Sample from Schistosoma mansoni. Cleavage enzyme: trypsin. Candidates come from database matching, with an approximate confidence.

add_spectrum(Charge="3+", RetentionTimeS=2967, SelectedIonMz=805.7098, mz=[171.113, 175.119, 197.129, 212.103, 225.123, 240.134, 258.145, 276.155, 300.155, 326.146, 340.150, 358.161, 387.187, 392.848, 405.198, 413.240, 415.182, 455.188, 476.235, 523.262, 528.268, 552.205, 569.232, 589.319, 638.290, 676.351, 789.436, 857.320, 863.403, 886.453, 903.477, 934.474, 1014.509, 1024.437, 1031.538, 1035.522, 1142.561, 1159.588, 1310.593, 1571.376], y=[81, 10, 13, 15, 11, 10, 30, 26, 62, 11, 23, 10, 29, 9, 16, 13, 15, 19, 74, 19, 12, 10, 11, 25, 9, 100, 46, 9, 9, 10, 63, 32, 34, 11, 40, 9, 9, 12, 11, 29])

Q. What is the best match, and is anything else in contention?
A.
1. GLELDPNNENC[Carbamidomethyl]QQNLSIAEEK (confidence 0.99)

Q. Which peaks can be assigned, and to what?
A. y6 (676.35); b2 (171.11); y4 (476.24); y8 (903.48); b3 (300.16); y7 (789.44); y9 (1031.54); y9-NH3 (1014.51); y2-H2O (258.15); y3-H2O (387.19); y2 (276.16); y5 (589.32); int(ELD-H2O) (340.15); int(PNNE) (455.19); y3 (405.20); int(PN) (212.10); b4 (413.24); b5 (528.27); y10 (1159.59); int(PNNEN) (569.23); int(PNN) (326.15); int(ELD) (358.16); y8-NH3 (886.45); y10-NH3 (1142.56)